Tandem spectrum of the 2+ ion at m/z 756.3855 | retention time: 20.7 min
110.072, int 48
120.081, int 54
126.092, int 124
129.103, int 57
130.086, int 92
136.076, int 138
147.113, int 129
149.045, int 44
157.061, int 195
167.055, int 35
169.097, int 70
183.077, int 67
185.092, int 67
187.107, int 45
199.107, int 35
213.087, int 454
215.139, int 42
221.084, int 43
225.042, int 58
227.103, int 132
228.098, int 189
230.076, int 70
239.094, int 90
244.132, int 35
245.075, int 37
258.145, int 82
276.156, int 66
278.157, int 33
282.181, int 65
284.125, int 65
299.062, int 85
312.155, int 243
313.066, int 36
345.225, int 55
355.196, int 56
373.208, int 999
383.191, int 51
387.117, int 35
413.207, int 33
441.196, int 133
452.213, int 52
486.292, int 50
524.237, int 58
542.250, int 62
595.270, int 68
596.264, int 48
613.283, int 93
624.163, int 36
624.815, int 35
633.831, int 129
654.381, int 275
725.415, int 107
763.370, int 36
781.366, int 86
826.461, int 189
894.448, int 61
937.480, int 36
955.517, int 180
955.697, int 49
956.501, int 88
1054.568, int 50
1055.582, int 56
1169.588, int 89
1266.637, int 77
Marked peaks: 147.11 (y1 +K); 276.16 (y2 +E); 373.21 (y3 +P); 486.29 (y4 +I); 654.38 (y6 +PA); 725.42 (y7 +A); 826.46 (y8 +T); 955.52 (y9 +E); 1054.57 (y10 +V); 1169.59 (y11 +D); 1266.64 (y12 +P); 633.83 (y12^2); 129.10 (y1-H2O); 130.09 (y1-NH3); 258.15 (y2-H2O); 355.20 (y3-H2O); 624.82 (y12-H2O^2); 157.06 (b2-H2O); 228.10 (b3-H2O); 169.10 (internal AP); 185.09 (internal PD-CO); 199.11 (internal PE-CO); 213.09 (internal PD); 227.10 (internal PE); 282.18 (internal PAI); 284.13 (internal APD); 312.16 (internal PDV); 383.19 (internal APDV); 441.20 (internal PDVE); 613.28 (internal PDVETA)
What it could be: {"SSAPDVETAPAIPEK": 0.99}
Modifications: none
Calculated mass: 1510.7515 Da
Intensity explained: 70%
Bond coverage: 11 of 14
Protein: Protein bangles and beads (bnb, P29746)
Organism: Drosophila melanogaster
Precursor neutral mass: 1510.756 Da
Residues the ladder does not order: S1-A3, P10-A11

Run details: In terms of species, the sample is from Drosophila melanogaster. Larval hemolymph was collected; biotinylated proteins were captured on NeutrAvidin beads, trypsin-digested and desalted on SDB tips. Peptides ran on EASY-nLC 1200 with a C18 nano column and Q Exactive in data-dependent mode, with label-free quantification. The sample: material: larval hemolymph; genotype: fat body Mgat2-V5-TurboID (Golgi-targeted); treatment: wing disc ablation. Digestion of the proteins employed trypsin. Setup: Q Exactive, HCD.